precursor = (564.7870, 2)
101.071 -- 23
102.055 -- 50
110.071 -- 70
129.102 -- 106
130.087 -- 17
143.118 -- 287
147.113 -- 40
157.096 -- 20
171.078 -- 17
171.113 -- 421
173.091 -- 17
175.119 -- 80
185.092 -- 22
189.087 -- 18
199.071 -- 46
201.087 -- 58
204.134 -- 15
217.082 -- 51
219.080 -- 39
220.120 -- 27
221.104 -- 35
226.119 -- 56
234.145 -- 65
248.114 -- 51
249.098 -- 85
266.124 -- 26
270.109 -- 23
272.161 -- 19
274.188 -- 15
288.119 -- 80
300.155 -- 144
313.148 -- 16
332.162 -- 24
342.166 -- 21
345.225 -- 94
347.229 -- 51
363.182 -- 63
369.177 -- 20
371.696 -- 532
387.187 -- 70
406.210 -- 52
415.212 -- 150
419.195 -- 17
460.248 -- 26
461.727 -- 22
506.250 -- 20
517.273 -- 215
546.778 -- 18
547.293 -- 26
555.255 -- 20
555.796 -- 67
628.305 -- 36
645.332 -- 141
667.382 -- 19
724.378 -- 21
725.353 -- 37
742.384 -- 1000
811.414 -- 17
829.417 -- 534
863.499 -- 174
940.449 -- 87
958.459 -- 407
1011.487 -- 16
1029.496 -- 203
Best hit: VAESPQGDAVR
Estimated confidence: 0.99
Modifications: none; Calculated monoisotopic mass: 1127.5571 Da; Bond coverage: 10 of 10; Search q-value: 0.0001
Peak labels:
101.071: imm. Q
102.055: imm. E
143.118: a2
157.096: internal SP-CO
171.113: b2
173.091: internal AE-CO
175.119: y1
185.092: internal SP
189.087: internal ES-CO
199.071: internal ES-H2O
201.087: internal AE
217.082: internal ES
226.119: internal PQ
270.109: internal AES-H2O
272.161: a3
274.188: y2
288.119: internal AES
300.155: b3
313.148: internal SPQ
345.225: y3
363.182: y7-NH3^2
369.177: b4-H2O
371.696: y7^2
387.187: b4
406.210: y8-H2O^2
415.212: y8^2
460.248: y4
506.250: y10-H2O^2
517.273: y5
628.305: y6-NH3
645.332: y6
724.378: y7-H2O
725.353: y7-NH3
742.384: y7
811.414: y8-H2O
829.417: y8
940.449: y9-H2O
958.459: y9
1011.487: y10-H2O
1029.496: y10

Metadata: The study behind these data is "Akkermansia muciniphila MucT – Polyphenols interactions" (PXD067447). The sample under study is from Akkermansia muciniphila ATCC BAA-835. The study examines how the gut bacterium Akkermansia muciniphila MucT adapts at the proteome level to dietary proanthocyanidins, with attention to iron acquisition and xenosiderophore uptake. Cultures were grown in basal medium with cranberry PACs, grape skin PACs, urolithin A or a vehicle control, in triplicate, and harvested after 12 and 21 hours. Sample conditions: strain: MucT (ATCC BAA-835); material: cells; medium: basal medium; treatment: vehicle control; time: 12 h. The proteins underwent trypsin digestion. Instrument: Orbitrap Exploris 480, HCD.